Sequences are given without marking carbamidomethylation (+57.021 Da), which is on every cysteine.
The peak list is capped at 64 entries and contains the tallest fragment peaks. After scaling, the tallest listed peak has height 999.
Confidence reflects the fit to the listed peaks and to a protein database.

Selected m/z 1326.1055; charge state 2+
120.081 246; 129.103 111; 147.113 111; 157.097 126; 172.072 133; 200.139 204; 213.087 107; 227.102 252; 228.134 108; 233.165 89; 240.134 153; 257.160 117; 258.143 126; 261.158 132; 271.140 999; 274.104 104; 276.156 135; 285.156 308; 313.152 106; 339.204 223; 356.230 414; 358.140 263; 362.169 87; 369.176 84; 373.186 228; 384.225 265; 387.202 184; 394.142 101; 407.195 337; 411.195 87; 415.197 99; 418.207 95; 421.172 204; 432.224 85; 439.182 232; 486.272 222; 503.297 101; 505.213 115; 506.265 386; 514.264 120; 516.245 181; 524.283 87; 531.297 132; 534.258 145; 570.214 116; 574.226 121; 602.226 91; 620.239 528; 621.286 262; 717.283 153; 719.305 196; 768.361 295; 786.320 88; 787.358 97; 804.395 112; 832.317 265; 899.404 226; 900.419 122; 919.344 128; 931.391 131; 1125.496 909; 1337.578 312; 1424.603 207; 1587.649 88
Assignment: VGNIFSADLFYSPDPEMFDVMEK (99%)
Modified residues: none
Monoisotopic mass: 2650.1971 Da
Share of listed intensity explained: 72%
Bonds covered: 15 of 22
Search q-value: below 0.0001
Protein: Purine nucleoside phosphorylase DeoD-type (deoD, B4EWA1)
Residues: 151-173
Neutral mass: 2650.196 Da
Fragment matches:
271.140: b3
1125.496: y9
620.239: int PEMFD
356.230: a4
506.265: y4
407.195: y3
1337.578: y11
285.156: int GNI
768.361: y6
384.225: b4
621.286: y5
227.102: int PE
120.081: imm. F
439.182: int PDPE
899.404: y7
1424.603: y12
421.172: int FSAD
200.139: int NI-CO
719.305: int PEMFDV
276.156: y2
172.072: int GN
531.297: b5
261.158: int IF
157.097: b2
258.143: y2-H2O
514.264: b5-NH3
505.213: int PEMF
804.395: b8
129.103: a2
147.113: y1
228.134: int NI
213.087: int PD
274.104: int SAD
394.142: int MFD
503.297: a5
787.358: b8-NH3
233.165: int IF-CO
362.169: int FDV
432.224: int GNIF

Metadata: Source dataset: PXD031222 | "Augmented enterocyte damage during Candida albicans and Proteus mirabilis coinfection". Organisms in this study: Candida albicans and Proteus mirabilis HI4320. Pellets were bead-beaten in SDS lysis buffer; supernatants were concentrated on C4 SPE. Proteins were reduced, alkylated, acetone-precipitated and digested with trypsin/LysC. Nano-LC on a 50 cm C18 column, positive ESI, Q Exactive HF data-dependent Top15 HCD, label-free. Recorded for this sample: strain: HI4320; medium: KBM cell culture medium; treatment: none (unconditioned medium); time: 5 h. The proteins underwent trypsin digestion. Measured on Q Exactive HF.